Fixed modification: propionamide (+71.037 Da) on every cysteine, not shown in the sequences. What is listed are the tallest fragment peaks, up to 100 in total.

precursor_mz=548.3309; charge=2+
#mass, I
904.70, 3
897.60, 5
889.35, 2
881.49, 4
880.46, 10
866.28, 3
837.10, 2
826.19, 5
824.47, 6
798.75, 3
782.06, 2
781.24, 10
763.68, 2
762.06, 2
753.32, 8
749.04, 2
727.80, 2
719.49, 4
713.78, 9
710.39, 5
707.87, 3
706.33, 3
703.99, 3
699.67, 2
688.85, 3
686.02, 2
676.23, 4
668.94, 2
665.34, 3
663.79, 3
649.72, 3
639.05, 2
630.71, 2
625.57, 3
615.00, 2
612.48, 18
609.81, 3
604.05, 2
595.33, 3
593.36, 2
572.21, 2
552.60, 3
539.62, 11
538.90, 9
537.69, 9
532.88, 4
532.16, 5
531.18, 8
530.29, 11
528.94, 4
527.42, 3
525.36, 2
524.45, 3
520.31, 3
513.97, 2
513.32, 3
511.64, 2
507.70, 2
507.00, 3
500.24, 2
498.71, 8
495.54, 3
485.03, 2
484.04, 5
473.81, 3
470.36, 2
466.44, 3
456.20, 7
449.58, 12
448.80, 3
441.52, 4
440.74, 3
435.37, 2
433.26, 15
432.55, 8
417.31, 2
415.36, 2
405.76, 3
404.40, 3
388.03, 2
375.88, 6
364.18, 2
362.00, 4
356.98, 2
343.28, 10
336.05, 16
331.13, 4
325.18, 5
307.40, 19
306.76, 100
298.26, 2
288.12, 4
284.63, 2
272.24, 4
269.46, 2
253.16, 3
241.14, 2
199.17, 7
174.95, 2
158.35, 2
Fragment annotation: y(2) 272.24, y(3) 343.28, y(5) 612.48, y(5)(2+) 306.76, y(8) 897.60, y(8)(2+) 449.58, y(9)(2+) 498.71, b(2) 199.17, b(3) 298.26, b(7) 753.32, b(8) 824.47, y(8)-17 880.46, parent-18(2+) 539.62, y(8)-17 M+1 881.49
Candidates, best first:
1. VVVADIRAPR	90%
PTMs: none; Formula: C48H86N16O13; Monoisotopic mass: 1094.6560 Da; Precursor error: -8.0 ppm; Matched intensity: 38%; Bonds covered: 6 of 9; Protein's organism: Eubacterium maltosivorans; Stretches of unproven order: A4-D5, I6-R7, P9-R10

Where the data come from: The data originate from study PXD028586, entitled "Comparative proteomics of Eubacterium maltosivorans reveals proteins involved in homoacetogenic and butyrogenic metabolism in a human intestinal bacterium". Biological source: Eubacterium maltosivorans. Sample conditions: material: cells; time: late exponential phase. Digested with trypsin. Fragment spectra were generated by CID and measured on LTQ Orbitrap. Fragments were measured at unit resolution, so match them within 0.5 m/z.